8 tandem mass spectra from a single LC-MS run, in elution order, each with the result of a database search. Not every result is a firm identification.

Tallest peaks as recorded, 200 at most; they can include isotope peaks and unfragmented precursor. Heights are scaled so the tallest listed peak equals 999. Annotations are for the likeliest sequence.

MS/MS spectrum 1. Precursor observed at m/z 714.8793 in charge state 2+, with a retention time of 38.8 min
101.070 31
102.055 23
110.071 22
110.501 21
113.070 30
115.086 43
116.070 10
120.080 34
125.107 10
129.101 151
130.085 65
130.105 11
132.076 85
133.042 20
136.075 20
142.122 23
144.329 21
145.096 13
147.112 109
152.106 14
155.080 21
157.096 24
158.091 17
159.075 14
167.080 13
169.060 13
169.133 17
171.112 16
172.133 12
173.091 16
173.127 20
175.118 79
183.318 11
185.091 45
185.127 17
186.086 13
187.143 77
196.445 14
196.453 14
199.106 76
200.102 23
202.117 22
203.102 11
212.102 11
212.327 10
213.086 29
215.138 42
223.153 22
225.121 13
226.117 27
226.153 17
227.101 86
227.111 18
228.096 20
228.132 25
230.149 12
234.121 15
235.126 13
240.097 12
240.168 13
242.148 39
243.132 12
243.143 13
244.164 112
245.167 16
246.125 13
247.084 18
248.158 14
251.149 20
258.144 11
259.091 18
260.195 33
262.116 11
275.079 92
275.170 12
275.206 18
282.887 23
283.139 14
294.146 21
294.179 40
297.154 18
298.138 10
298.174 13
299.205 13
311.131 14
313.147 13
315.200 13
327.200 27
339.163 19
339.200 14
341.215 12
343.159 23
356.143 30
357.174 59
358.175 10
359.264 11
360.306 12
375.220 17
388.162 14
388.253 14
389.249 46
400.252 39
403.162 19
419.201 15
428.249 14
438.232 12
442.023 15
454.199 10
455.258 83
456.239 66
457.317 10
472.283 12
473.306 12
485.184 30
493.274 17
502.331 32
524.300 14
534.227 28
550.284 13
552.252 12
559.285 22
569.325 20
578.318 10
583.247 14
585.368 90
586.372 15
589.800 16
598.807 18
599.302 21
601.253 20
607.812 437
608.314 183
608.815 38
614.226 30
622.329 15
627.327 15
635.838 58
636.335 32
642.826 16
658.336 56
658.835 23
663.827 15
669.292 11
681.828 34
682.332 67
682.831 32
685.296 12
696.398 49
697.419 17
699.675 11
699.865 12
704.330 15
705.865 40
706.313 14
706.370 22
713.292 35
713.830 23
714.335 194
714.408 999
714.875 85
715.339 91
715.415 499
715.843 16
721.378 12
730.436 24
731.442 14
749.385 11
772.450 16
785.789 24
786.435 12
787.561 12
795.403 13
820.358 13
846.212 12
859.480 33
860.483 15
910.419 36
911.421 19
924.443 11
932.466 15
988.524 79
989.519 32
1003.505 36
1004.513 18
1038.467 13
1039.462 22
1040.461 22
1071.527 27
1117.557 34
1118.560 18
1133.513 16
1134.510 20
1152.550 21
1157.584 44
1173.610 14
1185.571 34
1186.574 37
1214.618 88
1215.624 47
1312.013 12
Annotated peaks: 102.06 (E immonium); 129.10 (y1-H2O); 130.09 (y1-NH3); 130.11 (y1-H2O isotope); 147.11 (y1); 187.14 (a2); 215.14 (b2); 275.21 (y2); 294.18 (b3-H2O); 327.20 (internal-VLN); 356.14 (internal-PEE); 389.25 (y3); 456.24 (internal-EVLN); 485.18 (internal-PEEE); 502.33 (y4); 550.28 (y9-H2O^2); 559.29 (y9^2); 598.81 (y10-H2O^2); 599.30 (y10-NH3^2); 607.81 (y10^2); 608.31 (y10^2 isotope); 608.82 (y10^2 2nd isotope); 614.23 (internal-PEEEE); 658.34 (y11^2); 658.84 (y11^2 isotope); 705.87 (parent-H2O^2); 706.37 (parent-H2O^2 isotope); 713.29 (internal-PEEEEV); 714.88 (parent^2); 730.44 (y6); 731.44 (y6 isotope); 859.48 (y7); 860.48 (y7 isotope); 988.52 (y8); 989.52 (y8 isotope); 1117.56 (y9); 1118.56 (y9 isotope); 1214.62 (y10); 1215.62 (y10 isotope)
Assignment: LTPEEEEVLNKK, probability 99%
Modifications: none
Matched intensity: 29%
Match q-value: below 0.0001

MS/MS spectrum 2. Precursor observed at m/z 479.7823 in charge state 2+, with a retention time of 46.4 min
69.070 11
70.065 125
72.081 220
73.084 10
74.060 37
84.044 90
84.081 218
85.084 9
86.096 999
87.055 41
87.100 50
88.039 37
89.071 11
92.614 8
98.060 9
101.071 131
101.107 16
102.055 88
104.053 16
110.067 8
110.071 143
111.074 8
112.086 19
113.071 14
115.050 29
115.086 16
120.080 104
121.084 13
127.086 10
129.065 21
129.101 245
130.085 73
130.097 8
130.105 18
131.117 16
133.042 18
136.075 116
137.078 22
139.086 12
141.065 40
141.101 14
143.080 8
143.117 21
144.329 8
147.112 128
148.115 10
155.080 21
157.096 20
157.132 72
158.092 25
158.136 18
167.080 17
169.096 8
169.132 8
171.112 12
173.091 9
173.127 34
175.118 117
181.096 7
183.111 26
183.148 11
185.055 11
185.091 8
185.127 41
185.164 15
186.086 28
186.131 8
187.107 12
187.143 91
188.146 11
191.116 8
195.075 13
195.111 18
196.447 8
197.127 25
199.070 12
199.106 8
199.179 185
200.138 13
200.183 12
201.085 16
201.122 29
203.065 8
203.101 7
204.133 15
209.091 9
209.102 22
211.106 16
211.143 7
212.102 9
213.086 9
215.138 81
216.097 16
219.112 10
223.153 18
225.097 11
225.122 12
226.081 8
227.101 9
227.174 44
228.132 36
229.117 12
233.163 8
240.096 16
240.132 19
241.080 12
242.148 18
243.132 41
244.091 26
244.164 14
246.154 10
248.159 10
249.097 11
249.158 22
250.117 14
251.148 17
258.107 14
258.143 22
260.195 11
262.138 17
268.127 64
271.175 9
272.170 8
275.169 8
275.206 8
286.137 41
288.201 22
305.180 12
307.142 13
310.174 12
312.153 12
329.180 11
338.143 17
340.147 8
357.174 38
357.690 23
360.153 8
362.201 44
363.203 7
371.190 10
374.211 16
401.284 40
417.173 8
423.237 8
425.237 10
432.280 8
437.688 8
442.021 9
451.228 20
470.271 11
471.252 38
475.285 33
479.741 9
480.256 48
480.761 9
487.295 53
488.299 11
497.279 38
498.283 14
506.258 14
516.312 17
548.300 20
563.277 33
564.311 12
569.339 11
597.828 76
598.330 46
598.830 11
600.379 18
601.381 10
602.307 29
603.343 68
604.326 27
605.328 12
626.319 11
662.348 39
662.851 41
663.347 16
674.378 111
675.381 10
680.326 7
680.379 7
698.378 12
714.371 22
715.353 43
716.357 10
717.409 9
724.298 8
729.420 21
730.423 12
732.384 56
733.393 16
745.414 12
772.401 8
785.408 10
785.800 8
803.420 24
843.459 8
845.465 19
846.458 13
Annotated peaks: 74.06 (T immonium); 84.04 (E-H2O immonium); 84.08 (K-NH3 immonium); 85.08 (K-NH3 immonium isotope); 86.10 (L/I immonium); 87.10 (L/I immonium isotope); 101.07 (Q immonium); 101.11 (K immonium); 102.06 (E immonium); 129.10 (y1-H2O); 130.09 (y1-NH3); 130.11 (y1-H2O isotope); 147.11 (y1); 148.12 (y1 isotope); 173.09 (y4-NH3^2); 199.18 (a2); 200.18 (a2 isotope); 216.10 (internal-GGT); 227.17 (b2); 228.13 (internal-LGG); 248.16 (y2); 305.18 (y3); 329.18 (internal-LGGT); 357.17 (internal-ELGG); 357.69 (y7-H2O^2); 362.20 (y4); 363.20 (y4 isotope); 371.19 (internal-LQE); 423.24 (y8^2); 475.29 (y5); 604.33 (y6); 605.33 (y6 isotope); 714.37 (y7-H2O); 715.35 (y7-NH3); 716.36 (y7-NH3 isotope); 732.38 (y7); 733.39 (y7 isotope); 845.47 (y8)
Assignment: LLQELGGTK, probability 99%
Modifications: none
Matched intensity: 42%
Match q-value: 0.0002

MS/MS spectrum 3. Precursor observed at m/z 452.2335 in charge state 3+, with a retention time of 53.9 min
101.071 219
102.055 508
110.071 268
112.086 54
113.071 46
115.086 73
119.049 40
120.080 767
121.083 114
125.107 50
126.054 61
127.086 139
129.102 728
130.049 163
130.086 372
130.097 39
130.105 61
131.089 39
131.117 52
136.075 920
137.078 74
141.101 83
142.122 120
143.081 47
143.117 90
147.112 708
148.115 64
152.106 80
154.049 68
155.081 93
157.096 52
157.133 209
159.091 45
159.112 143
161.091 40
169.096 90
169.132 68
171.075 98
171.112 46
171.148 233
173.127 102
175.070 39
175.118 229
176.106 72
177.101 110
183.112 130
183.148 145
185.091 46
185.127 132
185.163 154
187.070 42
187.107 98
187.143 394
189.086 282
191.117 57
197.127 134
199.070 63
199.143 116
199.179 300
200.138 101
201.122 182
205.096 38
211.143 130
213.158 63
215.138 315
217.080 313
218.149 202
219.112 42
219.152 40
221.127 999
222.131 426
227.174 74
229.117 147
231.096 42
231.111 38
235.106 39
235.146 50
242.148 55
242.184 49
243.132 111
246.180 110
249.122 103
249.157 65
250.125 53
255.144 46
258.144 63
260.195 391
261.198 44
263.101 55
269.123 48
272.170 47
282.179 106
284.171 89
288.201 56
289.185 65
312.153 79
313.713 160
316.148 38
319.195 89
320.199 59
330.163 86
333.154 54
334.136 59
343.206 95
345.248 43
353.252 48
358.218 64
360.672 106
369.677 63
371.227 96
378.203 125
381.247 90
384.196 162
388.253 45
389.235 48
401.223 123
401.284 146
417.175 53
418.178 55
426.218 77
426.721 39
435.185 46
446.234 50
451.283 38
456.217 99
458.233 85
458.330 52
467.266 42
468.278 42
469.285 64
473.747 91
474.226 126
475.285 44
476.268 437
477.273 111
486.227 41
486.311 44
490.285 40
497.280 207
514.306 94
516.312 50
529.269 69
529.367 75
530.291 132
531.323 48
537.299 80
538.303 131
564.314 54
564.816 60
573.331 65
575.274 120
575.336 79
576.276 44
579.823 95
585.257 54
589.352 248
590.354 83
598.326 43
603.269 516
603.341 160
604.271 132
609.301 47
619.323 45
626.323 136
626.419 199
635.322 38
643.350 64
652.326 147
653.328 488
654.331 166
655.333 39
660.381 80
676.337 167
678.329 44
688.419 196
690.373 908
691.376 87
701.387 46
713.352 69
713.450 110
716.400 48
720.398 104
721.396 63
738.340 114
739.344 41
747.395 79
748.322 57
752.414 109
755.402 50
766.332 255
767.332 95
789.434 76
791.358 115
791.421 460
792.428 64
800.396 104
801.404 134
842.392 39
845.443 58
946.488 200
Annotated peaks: 102.06 (a1); 112.09 (R-NH3 immonium); 129.10 (y1-H2O); 130.09 (y1-NH3); 131.09 (y1-NH3 isotope); 136.08 (Y immonium); 137.08 (Y immonium isotope); 147.11 (y1); 148.12 (y1 isotope); 242.18 (y2-H2O); 260.20 (y2); 261.20 (y2 isotope); 269.12 (b2-NH3); 312.15 (internal-LSE-H2O); 330.16 (internal-LSE); 371.23 (y3-H2O); 389.24 (y3); 446.23 (a4); 456.22 (b4-H2O); 474.23 (b4); 476.27 (y4); 477.27 (y4 isotope); 575.27 (a5); 576.28 (a5 isotope); 585.26 (b5-H2O); 589.35 (y5); 590.35 (y5 isotope); 603.27 (b5); 604.27 (b5 isotope); 738.34 (a6); 739.34 (a6 isotope); 748.32 (b6-H2O); 752.41 (y6); 766.33 (b6); 767.33 (b6 isotope)
Assignment: ERSTEYLSELK, probability 99%
Modifications: none
Matched intensity: 27%
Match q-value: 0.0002
Probably mixed in: TFDAFTAK, 2+, precursor 450.73. Ions: 218.15 (y2); 249.12 (b2); 319.20 (y3); 435.19 (b4); 537.30 (y5); 652.33 (y6)

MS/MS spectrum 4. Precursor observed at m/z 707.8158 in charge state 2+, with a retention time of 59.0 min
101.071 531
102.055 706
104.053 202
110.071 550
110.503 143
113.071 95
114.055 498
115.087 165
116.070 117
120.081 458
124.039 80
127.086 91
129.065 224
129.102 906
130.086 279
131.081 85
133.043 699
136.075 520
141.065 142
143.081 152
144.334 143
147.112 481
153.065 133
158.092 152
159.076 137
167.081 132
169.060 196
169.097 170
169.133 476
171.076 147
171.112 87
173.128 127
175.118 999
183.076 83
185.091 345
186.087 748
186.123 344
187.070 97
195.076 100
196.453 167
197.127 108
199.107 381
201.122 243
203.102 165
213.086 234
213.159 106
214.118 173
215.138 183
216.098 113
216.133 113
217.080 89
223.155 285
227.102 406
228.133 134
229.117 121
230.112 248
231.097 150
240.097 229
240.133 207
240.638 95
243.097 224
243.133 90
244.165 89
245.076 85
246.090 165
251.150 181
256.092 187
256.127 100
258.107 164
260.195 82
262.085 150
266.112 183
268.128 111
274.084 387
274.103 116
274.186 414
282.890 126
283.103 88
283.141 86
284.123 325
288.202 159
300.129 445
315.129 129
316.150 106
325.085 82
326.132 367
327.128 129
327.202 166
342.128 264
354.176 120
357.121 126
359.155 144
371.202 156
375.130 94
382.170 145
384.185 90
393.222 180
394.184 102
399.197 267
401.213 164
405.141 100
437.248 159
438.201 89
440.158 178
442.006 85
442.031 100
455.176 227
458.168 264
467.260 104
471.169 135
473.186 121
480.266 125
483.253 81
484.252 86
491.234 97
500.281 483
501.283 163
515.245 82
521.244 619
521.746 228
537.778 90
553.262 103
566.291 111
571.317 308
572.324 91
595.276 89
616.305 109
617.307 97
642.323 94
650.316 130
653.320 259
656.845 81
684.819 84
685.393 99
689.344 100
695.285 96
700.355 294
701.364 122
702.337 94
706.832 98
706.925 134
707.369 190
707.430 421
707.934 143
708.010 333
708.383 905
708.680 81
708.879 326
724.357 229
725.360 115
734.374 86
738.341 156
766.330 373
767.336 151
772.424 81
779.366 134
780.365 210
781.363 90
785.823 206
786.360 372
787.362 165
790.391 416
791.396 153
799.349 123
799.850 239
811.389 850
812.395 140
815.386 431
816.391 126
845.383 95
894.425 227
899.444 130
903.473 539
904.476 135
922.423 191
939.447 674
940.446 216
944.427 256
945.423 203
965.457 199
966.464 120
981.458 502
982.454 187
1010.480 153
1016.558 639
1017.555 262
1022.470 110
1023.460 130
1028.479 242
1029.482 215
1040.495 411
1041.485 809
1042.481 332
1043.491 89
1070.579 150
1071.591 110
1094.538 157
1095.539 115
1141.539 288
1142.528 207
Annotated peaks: 101.07 (Q immonium); 102.06 (E immonium); 114.06 (b1); 133.04 (C(cam) immonium); 136.08 (Y immonium); 158.09 (y1-NH3); 175.12 (y1); 246.09 (a2); 274.08 (b2); 274.19 (y2); 357.12 (b3-H2O); 375.13 (b3); 437.25 (y3); 458.17 (b4-H2O); 566.29 (y4); 653.32 (y5); 724.36 (y6); 725.36 (y6 isotope); 811.39 (y7); 812.40 (y7 isotope); 922.42 (y8-NH3); 939.45 (y8); 940.45 (y8 isotope); 1023.46 (y9-NH3); 1040.50 (y9); 1141.54 (y10)
Assignment: (ac)-AC(cam)TTQSASEYVR, probability 99%
Modifications: acetylation on the N-terminus and carbamidomethylation on C2
Matched intensity: 21%
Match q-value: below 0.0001
Probably mixed in: LNEHGVNQEMSVYNTPER, 3+, precursor 706.33. Ions: 228.13 (b2); 401.21 (y3); 616.31 (y5); 779.37 (y6); 965.46 (y8)

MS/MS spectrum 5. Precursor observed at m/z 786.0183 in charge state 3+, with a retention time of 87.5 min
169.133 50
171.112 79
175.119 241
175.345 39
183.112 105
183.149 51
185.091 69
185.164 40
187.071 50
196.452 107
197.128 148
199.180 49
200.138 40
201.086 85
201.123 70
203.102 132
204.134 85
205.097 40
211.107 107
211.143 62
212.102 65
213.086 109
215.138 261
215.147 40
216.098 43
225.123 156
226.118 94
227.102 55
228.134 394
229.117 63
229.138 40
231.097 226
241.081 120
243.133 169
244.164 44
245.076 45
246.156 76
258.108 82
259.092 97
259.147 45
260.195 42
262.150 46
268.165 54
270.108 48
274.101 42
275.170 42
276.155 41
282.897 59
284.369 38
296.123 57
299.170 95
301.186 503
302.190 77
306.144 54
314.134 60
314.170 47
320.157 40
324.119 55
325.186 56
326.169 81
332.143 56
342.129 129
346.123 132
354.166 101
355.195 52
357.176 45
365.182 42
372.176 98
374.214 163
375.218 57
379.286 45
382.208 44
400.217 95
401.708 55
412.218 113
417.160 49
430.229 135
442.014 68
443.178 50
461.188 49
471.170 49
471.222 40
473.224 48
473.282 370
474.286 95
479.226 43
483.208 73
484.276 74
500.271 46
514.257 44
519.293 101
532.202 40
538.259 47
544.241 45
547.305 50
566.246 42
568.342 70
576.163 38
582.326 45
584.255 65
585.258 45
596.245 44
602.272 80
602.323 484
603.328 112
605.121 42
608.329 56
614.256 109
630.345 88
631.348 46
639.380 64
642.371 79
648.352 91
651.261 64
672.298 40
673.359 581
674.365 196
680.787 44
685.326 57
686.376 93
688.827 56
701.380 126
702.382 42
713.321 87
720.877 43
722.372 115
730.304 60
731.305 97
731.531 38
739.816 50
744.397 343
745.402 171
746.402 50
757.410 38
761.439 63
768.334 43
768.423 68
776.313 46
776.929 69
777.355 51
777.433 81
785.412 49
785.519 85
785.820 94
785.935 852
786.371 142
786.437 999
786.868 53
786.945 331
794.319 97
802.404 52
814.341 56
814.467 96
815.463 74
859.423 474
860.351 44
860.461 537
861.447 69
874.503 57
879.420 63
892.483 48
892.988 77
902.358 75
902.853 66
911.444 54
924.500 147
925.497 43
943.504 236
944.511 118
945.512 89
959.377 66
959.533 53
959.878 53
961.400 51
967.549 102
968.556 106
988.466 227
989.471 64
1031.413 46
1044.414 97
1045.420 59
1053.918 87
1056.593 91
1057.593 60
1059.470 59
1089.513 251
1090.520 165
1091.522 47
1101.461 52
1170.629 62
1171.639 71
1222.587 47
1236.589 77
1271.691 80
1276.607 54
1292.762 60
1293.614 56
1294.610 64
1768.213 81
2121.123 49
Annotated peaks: no ion series assigned
Assignment: no reliable match

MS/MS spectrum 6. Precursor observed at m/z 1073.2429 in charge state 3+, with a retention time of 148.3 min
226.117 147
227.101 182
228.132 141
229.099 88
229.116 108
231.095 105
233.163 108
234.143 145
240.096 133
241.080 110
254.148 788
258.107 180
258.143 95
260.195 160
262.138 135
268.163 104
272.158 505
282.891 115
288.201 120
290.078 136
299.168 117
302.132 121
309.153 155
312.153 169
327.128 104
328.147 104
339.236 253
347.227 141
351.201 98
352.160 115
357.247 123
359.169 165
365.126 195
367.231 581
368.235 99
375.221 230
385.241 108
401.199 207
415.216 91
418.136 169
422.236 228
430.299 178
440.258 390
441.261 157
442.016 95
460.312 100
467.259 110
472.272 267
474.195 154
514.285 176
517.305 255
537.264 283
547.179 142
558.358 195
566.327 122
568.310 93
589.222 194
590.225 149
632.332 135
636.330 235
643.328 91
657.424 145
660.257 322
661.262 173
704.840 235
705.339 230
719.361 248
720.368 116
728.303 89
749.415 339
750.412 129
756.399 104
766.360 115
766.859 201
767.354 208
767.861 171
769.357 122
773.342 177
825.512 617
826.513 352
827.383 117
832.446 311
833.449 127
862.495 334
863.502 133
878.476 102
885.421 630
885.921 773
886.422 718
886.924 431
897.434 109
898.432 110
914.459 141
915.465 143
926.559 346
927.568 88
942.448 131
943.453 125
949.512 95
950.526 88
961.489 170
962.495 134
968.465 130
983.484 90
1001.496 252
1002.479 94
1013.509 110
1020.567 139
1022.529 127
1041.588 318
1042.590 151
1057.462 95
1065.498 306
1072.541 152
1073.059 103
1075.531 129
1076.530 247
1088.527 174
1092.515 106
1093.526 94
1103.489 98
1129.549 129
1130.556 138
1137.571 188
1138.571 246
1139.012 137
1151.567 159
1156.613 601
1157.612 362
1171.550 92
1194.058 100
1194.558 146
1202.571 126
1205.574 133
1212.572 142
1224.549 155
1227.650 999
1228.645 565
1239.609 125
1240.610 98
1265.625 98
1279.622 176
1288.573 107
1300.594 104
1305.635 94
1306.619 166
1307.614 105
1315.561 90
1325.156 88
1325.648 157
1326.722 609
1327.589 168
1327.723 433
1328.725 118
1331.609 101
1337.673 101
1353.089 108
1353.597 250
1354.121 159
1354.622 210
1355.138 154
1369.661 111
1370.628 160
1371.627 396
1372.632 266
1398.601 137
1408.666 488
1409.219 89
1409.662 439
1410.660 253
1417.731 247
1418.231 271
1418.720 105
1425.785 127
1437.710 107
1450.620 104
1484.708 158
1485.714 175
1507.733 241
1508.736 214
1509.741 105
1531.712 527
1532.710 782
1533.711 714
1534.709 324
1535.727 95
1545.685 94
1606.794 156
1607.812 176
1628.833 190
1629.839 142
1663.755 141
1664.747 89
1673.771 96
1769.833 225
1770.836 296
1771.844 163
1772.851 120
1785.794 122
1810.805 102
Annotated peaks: 254.15 (b3-H2O); 260.20 (y2); 268.16 (internal-PAV); 272.16 (b3); 299.17 (internal-AVQ); 309.15 (internal-PPN); 357.25 (a4); 367.23 (b4-H2O); 368.24 (b4-H2O isotope); 385.24 (b4); 418.14 (internal-C(cam)EQ); 422.24 (internal-IPPN); 430.30 (y4); 467.26 (internal-PAVQA); 537.26 (internal-PPNID); 547.18 (internal-C(cam)EQE); 558.36 (y5); 566.33 (internal-PAVQAV); 636.33 (internal-PPNIDV); 657.42 (y6); 825.51 (y8); 826.51 (y8 isotope); 926.56 (y9); 927.57 (y9 isotope); 1020.57 (b10); 1041.59 (y10); 1042.59 (y10 isotope); 1156.61 (y11); 1157.61 (y11 isotope); 1227.65 (y12); 1228.65 (y12 isotope); 1326.72 (y13); 1327.72 (y13 isotope); 1328.73 (y13 2nd isotope); 1425.79 (y14)
Assignment: ALSIPPNIDVLLC(cam)EQEVVADDTPAVQAVLK, probability 90%
Modifications: carbamidomethylation on C13
Matched intensity: 26%
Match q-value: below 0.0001

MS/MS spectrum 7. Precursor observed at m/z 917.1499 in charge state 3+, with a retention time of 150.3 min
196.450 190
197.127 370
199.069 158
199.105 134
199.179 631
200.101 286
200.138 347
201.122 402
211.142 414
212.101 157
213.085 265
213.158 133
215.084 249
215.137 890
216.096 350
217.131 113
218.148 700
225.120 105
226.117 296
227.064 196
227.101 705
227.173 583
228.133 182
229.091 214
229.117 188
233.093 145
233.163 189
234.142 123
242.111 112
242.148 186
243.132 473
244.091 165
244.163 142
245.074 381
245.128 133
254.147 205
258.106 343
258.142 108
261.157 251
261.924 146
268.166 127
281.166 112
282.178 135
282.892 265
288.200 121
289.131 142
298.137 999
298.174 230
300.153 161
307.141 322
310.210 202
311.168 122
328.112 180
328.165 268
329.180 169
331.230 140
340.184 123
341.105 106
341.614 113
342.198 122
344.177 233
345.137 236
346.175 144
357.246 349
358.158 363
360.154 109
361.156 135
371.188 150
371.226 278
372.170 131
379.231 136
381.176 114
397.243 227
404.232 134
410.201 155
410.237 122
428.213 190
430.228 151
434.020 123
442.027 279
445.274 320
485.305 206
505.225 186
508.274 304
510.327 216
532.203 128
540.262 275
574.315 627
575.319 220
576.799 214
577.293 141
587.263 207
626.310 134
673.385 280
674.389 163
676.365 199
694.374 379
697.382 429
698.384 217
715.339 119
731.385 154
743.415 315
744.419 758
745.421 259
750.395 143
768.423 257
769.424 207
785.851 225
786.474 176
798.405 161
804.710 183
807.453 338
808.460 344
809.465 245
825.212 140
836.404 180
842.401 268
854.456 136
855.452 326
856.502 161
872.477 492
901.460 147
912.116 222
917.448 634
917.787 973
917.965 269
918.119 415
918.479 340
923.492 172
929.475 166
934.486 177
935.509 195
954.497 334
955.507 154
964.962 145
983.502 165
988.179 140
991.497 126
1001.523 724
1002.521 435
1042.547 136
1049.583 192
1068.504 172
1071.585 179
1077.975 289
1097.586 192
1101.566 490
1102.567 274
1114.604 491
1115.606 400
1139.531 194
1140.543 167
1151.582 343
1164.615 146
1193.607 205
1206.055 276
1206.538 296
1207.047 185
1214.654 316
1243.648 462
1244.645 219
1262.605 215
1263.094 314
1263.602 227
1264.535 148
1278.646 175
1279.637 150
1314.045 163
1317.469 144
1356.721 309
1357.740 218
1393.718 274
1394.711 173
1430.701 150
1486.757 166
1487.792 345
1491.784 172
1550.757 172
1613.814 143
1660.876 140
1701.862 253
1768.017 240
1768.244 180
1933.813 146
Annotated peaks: 200.14 (y2-H2O); 201.12 (y2-NH3); 215.14 (a2); 218.15 (y2); 225.12 (b2-H2O); 243.13 (b2); 282.18 (internal-API); 298.14 (internal-PEA); 298.17 (internal-PIS); 300.15 (internal-AVE); 311.17 (internal-ISQ-H2O); 329.18 (internal-ISQ); 331.23 (y3); 340.18 (b3); 345.14 (internal-SQE); 371.19 (internal-QEL); 397.24 (internal-PISV); 428.21 (internal-EQAV); 445.27 (y4); 508.27 (internal-PEAPI); 510.33 (internal-PISVI); 540.26 (b5); 574.32 (y5); 575.32 (y5 isotope); 673.39 (y6); 674.39 (y6 isotope); 744.42 (y7); 745.42 (y7 isotope); 750.40 (b7); 798.41 (y14-H2O^2); 855.45 (y8-NH3); 872.48 (y8); 983.50 (y9-H2O); 1001.52 (y9); 1002.52 (y9 isotope); 1049.58 (b10); 1097.59 (y10-NH3); 1114.60 (y10); 1115.61 (y10 isotope); 1243.65 (y11); 1244.65 (y11 isotope); 1356.72 (y12); 1393.72 (b13); 1394.71 (b13 isotope); 1613.81 (y14)
Assignment: ELPEAPISVISQELELEQAVENIAK, probability 90%
Modifications: none
Matched intensity: 32%
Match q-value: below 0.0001

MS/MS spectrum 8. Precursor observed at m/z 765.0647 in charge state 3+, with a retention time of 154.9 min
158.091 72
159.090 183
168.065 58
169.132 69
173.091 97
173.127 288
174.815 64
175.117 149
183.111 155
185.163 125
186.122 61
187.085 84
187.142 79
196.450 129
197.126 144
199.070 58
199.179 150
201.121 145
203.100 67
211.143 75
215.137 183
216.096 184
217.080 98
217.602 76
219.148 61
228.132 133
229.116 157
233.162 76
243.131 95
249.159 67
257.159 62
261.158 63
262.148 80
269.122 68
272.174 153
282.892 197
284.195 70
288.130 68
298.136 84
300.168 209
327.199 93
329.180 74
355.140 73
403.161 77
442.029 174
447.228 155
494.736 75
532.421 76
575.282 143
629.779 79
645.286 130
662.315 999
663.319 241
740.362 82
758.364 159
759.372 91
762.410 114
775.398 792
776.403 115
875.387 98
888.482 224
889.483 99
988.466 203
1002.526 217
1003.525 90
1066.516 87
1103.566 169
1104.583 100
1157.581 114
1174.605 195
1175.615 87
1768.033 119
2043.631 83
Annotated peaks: 158.09 (y1-NH3); 159.09 (W immonium); 173.09 (internal-AT); 173.13 (internal-LS-CO); 175.12 (y1); 183.11 (internal-LS-H2O); 187.14 (internal-TL-CO); 197.13 (internal-TL-H2O); 199.07 (internal-TD-H2O); 201.12 (internal-LS); 215.14 (internal-TL); 216.10 (internal-TN); 217.08 (internal-TD); 228.13 (internal-NL); 233.16 (internal-LF-CO); 243.13 (internal-EL); 261.16 (internal-LF); 262.15 (y2); 272.17 (a2); 288.13 (internal-WT); 300.17 (b2); 329.18 (internal-TNL); 447.23 (y4); 575.28 (y5); 645.29 (b5); 662.32 (y6); 663.32 (y6 isotope); 758.36 (b6); 759.37 (b6 isotope); 775.40 (y7); 776.40 (y7 isotope); 888.48 (y8); 889.48 (y8 isotope); 988.47 (b8-H2O); 1002.53 (y9); 1003.53 (y9 isotope); 1103.57 (y10); 1157.58 (y11-NH3); 1174.61 (y11); 1175.62 (y11 isotope)
Assignment: IWTDELFTLATNLLSQNASR, probability 99%
Modifications: none
Matched intensity: 70%
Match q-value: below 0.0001

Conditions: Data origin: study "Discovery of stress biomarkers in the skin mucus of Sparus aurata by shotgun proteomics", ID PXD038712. Organism: Sparus aurata. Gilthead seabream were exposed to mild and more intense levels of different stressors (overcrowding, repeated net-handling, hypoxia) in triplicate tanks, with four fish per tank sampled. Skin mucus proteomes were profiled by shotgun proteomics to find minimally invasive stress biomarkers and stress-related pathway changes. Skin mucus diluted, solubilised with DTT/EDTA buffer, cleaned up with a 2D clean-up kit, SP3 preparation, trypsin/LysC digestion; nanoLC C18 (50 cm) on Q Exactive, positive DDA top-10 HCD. The peptides result from digestion with trypsin. Which instrument? Q Exactive.